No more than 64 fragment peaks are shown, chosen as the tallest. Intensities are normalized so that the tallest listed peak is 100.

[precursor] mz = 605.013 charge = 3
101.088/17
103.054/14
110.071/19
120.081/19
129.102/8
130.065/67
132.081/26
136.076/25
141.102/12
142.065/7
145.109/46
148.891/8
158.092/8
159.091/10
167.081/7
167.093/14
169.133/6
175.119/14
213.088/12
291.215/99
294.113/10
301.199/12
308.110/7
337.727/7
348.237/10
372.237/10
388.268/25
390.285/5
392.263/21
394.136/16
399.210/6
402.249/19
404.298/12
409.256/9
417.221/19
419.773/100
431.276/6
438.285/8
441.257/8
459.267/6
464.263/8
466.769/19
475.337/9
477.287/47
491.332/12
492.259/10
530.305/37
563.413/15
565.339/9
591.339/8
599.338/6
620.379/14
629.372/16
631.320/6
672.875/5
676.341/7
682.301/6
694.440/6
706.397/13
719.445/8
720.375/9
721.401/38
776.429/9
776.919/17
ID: [+144.1021]-VQPYLDDFQK[+144.1021]K[+144.1021] (confidence 99%)
Mods: an iTRAQ 4-plex tag on the N-terminus, an iTRAQ 4-plex tag on K10 and an iTRAQ 4-plex tag on K11 | Elemental formula: C76[13C]9H133N18[15N]3O22 | Monoisotopic mass: 1812.0147 Da | Explained intensity: 41% | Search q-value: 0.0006 | Organism: Homo sapiens | Residues the ladder does not order: V1-Q2, L5-D6, F8-Q9
Interpreted peaks:
mz,ion
120.081,immonium F
136.076,immonium Y
145.109,tag ion
291.215,y1
337.727,y3-NH3^2
372.237,b2
419.773,y4^2
477.287,y5^2
563.413,y2
591.339,y7^2
599.338,parent-NH3^3
672.875,y8^2
721.401,y9^2
776.429,y10-H2O^2
776.919,y10-NH3^2

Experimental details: Source species: Homo sapiens. Experimental condition: material: brain vessel tissue; groups in itraq mix: control and three intracranial aneurysm subgroups (pooled). The proteins underwent trypsin digestion. Measured on LTQ Orbitrap (HCD).